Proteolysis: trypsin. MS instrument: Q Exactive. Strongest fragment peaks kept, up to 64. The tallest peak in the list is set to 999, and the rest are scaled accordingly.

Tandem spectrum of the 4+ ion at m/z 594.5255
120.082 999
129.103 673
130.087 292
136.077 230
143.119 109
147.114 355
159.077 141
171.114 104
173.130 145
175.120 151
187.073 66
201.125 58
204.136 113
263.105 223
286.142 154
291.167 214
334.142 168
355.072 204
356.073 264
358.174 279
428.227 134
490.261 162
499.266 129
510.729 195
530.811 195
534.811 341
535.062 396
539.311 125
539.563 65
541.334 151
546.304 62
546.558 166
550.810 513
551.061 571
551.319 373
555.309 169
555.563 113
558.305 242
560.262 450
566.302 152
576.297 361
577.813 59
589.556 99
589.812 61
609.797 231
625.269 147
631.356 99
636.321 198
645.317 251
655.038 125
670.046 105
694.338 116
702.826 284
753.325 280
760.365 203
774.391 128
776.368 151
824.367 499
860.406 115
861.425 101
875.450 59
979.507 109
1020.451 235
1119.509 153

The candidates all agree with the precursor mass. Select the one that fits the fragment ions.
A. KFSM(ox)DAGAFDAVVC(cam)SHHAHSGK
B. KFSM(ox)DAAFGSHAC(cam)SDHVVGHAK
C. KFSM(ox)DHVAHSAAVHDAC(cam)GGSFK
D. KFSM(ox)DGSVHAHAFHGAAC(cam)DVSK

Option A: KFSM(ox)DAGAFDAVVC(cam)SHHAHSGK. For the b and y ions, the match counts are 18 for A, 3 for B, 2 for C and 2 for D.

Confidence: 0.99
Fragment annotation: 120.082 Imm-F, 129.103 y1-H2O, 130.087 y1-NH3, 147.114 y1, 204.136 y2, 286.142 int DAV, 291.167 y3, 334.142 int AFD, 428.227 y4, 499.266 y5, 510.729 y9^2+, 560.262 y10^2+, 609.797 y11^2+, 625.269 b5, 636.321 y6, 645.317 y12^2+, 702.826 y13^2+, 753.325 b7, 760.365 b8-CH4SO, 776.368 y14^2+, 824.367 b8, 860.406 y8, 1020.451 y9, 1119.509 y10